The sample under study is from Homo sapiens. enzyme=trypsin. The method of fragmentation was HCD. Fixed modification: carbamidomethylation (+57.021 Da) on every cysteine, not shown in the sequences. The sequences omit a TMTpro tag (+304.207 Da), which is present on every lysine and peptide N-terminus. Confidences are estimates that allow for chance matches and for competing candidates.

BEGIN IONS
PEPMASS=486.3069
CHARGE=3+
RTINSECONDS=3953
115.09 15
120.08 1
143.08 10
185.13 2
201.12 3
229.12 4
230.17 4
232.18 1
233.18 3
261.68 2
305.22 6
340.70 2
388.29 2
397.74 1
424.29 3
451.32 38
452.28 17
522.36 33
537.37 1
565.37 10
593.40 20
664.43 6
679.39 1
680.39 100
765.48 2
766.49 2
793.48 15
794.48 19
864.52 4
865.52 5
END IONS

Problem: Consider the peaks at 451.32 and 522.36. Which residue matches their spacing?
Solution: The residue mass of alanine (A) is 71.04, which matches the gap of 71.04.

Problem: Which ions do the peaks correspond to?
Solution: y1 451.32 | y2 522.36 | y2 2+ 261.68 | y3 593.40 | y4 664.43 | b1 452.28 | b2 565.37 | b3 680.39 | b4 793.48 | b5 864.52 | a1 424.29 | a2 537.37 | a4 765.48 | AA-CO internal 115.09 | AA internal 143.08 | IA internal 185.13 | ID-CO internal 201.12 | ID internal 229.12 | imm F 120.08 | intact tag 305.22

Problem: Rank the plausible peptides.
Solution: FIDIAAAK
Reliability: 99%

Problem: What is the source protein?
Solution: DnaJ homolog subfamily C member 3 (DNAJC3, Q13217), residues 439 to 446.

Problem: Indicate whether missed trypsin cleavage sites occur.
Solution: No missed sites.

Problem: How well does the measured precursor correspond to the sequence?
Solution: Using the theoretical m/z of 486.3055, one obtains an error of +2.9 ppm.